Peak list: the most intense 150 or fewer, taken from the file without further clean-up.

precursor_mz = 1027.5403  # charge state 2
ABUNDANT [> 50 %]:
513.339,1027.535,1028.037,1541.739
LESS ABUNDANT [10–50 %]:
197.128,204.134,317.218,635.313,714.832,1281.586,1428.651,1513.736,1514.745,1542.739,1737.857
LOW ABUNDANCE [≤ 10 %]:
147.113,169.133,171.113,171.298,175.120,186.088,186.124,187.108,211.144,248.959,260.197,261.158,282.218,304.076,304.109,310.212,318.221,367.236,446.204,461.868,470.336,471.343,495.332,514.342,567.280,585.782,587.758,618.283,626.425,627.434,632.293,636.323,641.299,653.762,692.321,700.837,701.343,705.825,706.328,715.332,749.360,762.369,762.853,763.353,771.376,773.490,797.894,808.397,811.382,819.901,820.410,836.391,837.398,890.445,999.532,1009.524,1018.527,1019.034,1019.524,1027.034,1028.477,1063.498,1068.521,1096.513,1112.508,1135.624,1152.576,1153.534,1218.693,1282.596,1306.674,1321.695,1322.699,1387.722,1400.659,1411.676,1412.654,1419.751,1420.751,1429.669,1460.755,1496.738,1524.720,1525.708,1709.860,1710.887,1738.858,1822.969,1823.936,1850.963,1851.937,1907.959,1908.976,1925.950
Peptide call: RLSYDNSPYGQFLPVLGK (0.99)
PTMs: none
Chemical formula: C95H144N24O27
Calculated monoisotopic mass: 2053.0633 Da
Explained intensity: 85%
Observed mass: 2053.066 Da
Peak labels:
147.113 y1
169.133 internal PV-CO
171.113 internal LG
186.088 internal GQ
186.124 y2-H2O
187.108 y2-NH3
197.128 internal PV
204.134 y2
211.144 internal LP
261.158 internal FL
310.212 internal LPV
317.218 y3
318.221 y3 iso1
367.236 internal PVLG
446.204 internal PYGQ
513.339 y5
514.342 y5 iso1
618.283 b5-NH3
626.425 y6
627.434 y6 iso1
632.293 b11-H2O++
635.313 b5
636.323 b5 iso1
641.299 b11++
705.825 b12-H2O++
706.328 b12-NH3++
714.832 b12++
715.332 b12++ iso1
749.360 b6
762.369 b13-H2O++
762.853 b13-NH3++
763.353 b13-NH3++ iso1
771.376 b13++
773.490 y7
808.397 a7
811.382 b14-NH3++
819.901 b14++
820.410 b14++ iso1
836.391 b7
837.398 b7 iso1
1018.527 parent-H2O++
1019.034 parent-NH3++
1027.535 parent++
1028.037 parent++ iso1
1096.513 b9
1153.534 b10
1218.693 y11
1281.586 b11
1282.596 b11 iso1
1400.659 a12
1419.751 y13
1420.751 y13 iso1
1428.651 b12
1513.736 a13
1514.745 a13 iso1
1524.720 b13-NH3
1541.739 b13
1542.739 b13 iso1
1709.860 a15
1737.857 b15
1738.858 b15 iso1
1850.963 b16
1907.959 b17
1908.976 b17 iso1

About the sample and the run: Origin (species): Maribacter sp. MAR_2009_72. Protein digestion was performed with trypsin. Fragmentation: HCD; instrument: Q Exactive HF.